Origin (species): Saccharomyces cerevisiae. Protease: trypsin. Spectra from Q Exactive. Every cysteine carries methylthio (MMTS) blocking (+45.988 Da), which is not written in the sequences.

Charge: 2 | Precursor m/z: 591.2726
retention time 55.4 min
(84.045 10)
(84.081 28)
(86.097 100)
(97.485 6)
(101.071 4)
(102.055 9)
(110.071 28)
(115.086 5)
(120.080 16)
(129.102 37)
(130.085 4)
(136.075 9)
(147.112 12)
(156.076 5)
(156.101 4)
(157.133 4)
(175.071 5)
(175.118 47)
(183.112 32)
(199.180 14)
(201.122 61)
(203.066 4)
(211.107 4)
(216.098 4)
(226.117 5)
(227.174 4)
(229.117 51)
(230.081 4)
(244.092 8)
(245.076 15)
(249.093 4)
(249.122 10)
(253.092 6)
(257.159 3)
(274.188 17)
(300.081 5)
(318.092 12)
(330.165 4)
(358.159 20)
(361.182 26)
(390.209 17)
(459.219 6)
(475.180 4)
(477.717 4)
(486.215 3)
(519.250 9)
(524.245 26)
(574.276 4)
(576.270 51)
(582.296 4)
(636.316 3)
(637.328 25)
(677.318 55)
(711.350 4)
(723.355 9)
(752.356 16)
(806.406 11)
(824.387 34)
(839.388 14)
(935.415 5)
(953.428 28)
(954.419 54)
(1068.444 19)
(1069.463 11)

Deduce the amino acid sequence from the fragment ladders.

Since the precursor at m/z 591.2726 has charge 2+, its neutral mass is 1180.531 Da.

y ladder (C-terminus first), start = water + proton (19.018):
y1 175.118: +156.100 = R
y3 390.209: +215.091 = perhaps N + T, or Q + S (order unknown)
y4 519.250: +129.041 = E
y5 576.270: +57.020 = G
y6 677.318: +101.048 = T
y7 824.387: +147.069 = F
y8 953.428: +129.041 = E
y9 1068.444: +115.016 = D
MH+ exceeds the last y ion by 113.09, corresponding to L/I

The b-ion series, read from the N-terminus, with a start of 1.007 (one proton):
b2 229.117: +228.110 = perhaps D + L/I, or E + V, or M + P (order unknown)
b3 358.159: +129.042 = E

From these steps alone: LDEFTGE[gap 215.091]R. L stands for leucine or isoleucine, which have the same mass.

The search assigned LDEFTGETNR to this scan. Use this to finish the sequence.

215.091: TN, 215.091 by calculation
Peptide mass: 1180.536 Da (calculated).

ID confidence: very high
Fragment assignments:
mz,ion
84.045,E-H2O immonium
86.097,L/I immonium
102.055,E immonium
120.080,F immonium
175.118,y1
201.122,a2
211.107,b2-H2O
216.098,int. TN
229.117,b2
245.076,int. DE
249.122,int. FT
330.165,a3
358.159,b3
390.209,y3
519.250,y4
576.270,y5
677.318,y6
824.387,y7
935.415,y8-H2O
953.428,y8
1068.444,y9